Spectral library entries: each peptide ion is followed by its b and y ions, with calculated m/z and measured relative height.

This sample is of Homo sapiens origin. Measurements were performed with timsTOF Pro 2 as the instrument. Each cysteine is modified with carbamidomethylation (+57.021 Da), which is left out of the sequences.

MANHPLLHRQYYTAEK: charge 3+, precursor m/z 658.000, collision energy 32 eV
276.155 : 45 = y2
347.193 : 60 = y3
448.240 : 63 = y4
454.187 : 84 = b4
611.304 : 96 = y5
681.348 : 30 = b11^2
759.907 : 78 = y12^2
762.880 : 9 = b12^2
777.408 : 62 = b7
813.404 : 55 = b13^2
828.436 : 91 = y13^2
848.922 : 81 = b14^2
885.458 : 65 = y14^2
902.425 : 72 = y7
913.444 : 89 = b15^2
914.466 : 72 = b8
920.976 : 100 = y15^2
1195.585 : 43 = y9

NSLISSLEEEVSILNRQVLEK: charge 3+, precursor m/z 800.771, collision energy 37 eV
315.166 : 30 = b3
389.239 : 21 = y3
428.250 : 13 = b4
443.759 : 21 = y7^2
515.282 : 9 = b5
602.314 : 14 = b6
649.893 : 18 = y11^2
714.414 : 14 = y12^2
715.398 : 14 = b7
778.936 : 23 = y13^2
843.457 : 3 = y14^2
844.441 : 4 = b8
886.510 : 12 = y7
899.999 : 17 = y15^2
943.515 : 22 = y16^2
973.484 : 9 = b9
987.031 : 100 = y17^2
999.595 : 17 = y8
1006.537 : 30 = b18^2
1043.573 : 42 = y18^2
1100.115 : 11 = y19^2
1112.679 : 12 = y9
1127.600 : 10 = b20^2
1143.631 : 12 = y20^2
1199.711 : 10 = y10

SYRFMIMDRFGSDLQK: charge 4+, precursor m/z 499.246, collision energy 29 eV
275.171 : 74 = y2
407.204 : 73 = b3
533.270 : 100 = y9^2
554.272 : 90 = b4
598.790 : 72 = y10^2
647.336 : 44 = y6
655.332 : 66 = y11^2
685.313 : 90 = b5
720.852 : 75 = y12^2
794.404 : 52 = y7
798.397 : 39 = b6
803.861 : 76 = b13^2
924.432 : 56 = b15^2

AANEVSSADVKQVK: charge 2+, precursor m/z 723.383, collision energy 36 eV
257.124 : 100 = b3
374.240 : 59 = y3
386.167 : 98 = b4
485.235 : 78 = b5
572.267 : 74 = b6
874.499 : 58 = y8
961.531 : 13 = y9
1060.600 : 42 = y10
1189.642 : 48 = y11
1200.585 : 49 = b12
1303.685 : 40 = y12

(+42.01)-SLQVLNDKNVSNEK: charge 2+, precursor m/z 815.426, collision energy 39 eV
371.193 : 100 = b3
390.198 : 50 = y3
470.261 : 98 = b4
477.230 : 76 = y4
576.299 : 51 = y5
583.345 : 34 = b5
690.342 : 31 = y6
812.415 : 98 = b7
818.437 : 26 = y7
933.464 : 32 = y8
1047.506 : 65 = y9
1054.553 : 56 = b9
1153.621 : 31 = b10
1160.591 : 22 = y10
1259.659 : 53 = y11
1354.696 : 25 = b12
1387.718 : 39 = y12
1483.739 : 11 = b13

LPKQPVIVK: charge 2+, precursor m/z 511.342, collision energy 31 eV
339.239 : 62 = b3
467.298 : 52 = b4
555.386 : 69 = y5
663.419 : 96 = b6
683.445 : 58 = y6
776.503 : 33 = b7
811.540 : 63 = y7
875.571 : 23 = b8
908.593 : 100 = y8

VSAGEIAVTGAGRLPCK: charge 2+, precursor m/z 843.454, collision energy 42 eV
307.143 : 85 = y2
315.166 : 52 = b4
404.196 : 74 = y3
444.209 : 82 = b5
557.293 : 100 = b6
628.330 : 59 = b7
673.381 : 71 = y5
727.398 : 49 = b8
730.403 : 95 = y6
801.440 : 36 = y7
858.461 : 39 = y8
959.509 : 80 = y9
1058.578 : 59 = y10
1129.615 : 67 = y11
1242.699 : 46 = y12
1282.711 : 35 = b14
1428.763 : 37 = y14

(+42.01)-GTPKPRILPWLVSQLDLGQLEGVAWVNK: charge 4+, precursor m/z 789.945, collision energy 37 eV
360.224 : 35 = y3
508.282 : 49 = y9^2
617.341 : 10 = y5
651.390 : 41 = b11^2
700.924 : 100 = b12^2
773.430 : 15 = y7
808.470 : 19 = b14^2
902.473 : 8 = y8
905.557 : 4 = b8
922.525 : 30 = b16^2
1015.557 : 13 = y9
1126.607 : 25 = y20^2
1200.637 : 23 = y11

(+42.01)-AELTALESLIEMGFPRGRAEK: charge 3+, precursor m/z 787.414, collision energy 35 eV
243.098 : 19 = b2
356.182 : 37 = b3
407.238 : 11 = y7^2
457.229 : 51 = b4
480.772 : 24 = y8^2
509.283 : 7 = y9^2
528.266 : 28 = b5
560.315 : 7 = y5
574.803 : 17 = y10^2
639.325 : 29 = y11^2
641.350 : 20 = b6
695.867 : 23 = y12^2
752.409 : 19 = y13^2
770.393 : 11 = b7
795.925 : 24 = y14^2
857.425 : 6 = b8
860.446 : 42 = y15^2
916.988 : 44 = y16^2
929.474 : 13 = b17^2
952.507 : 49 = y17^2
970.509 : 8 = b9
1003.030 : 100 = y18^2
1059.572 : 26 = y19^2
1083.593 : 7 = b10
1124.094 : 9 = y20^2
1148.599 : 6 = y10